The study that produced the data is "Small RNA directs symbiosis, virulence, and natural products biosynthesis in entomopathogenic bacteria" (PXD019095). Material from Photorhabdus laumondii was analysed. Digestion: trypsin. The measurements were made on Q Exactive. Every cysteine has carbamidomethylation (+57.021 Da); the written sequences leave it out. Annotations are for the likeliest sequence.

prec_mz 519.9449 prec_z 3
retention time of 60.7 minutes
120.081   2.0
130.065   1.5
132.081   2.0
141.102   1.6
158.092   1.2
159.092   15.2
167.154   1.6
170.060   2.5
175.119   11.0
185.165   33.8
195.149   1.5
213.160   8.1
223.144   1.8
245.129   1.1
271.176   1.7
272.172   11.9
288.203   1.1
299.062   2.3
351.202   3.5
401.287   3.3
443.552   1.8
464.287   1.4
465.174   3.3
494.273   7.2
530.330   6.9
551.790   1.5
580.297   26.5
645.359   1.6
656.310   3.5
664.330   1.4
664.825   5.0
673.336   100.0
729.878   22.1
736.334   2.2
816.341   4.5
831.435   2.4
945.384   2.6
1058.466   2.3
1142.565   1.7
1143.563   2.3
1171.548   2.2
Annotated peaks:
175.12  y1 +R
288.20  y2 +L
401.29  y3 +L
530.33  y4 +E
645.36  y5 +D
831.44  y6 +W
494.27  y7++ +R
551.79  y8++ +D
580.30  y9++ +G
673.34  y10++ +W
729.88  y11++ +L
213.16  b2 +VL
158.09  y1-NH3
271.18  y2-NH3
1142.57  y9-NH3
664.33  y10-H2O++
664.83  y10-NH3++
195.15  b2-H2O
185.17  a2
159.09  imm(W)
1143.56  y9-NH3 isotope
Assignment: VLWGDRWDELLR
Posterior probability: 99%
PTMs: none; Share of listed intensity explained: 82%; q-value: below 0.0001; Stretches of unproven order: none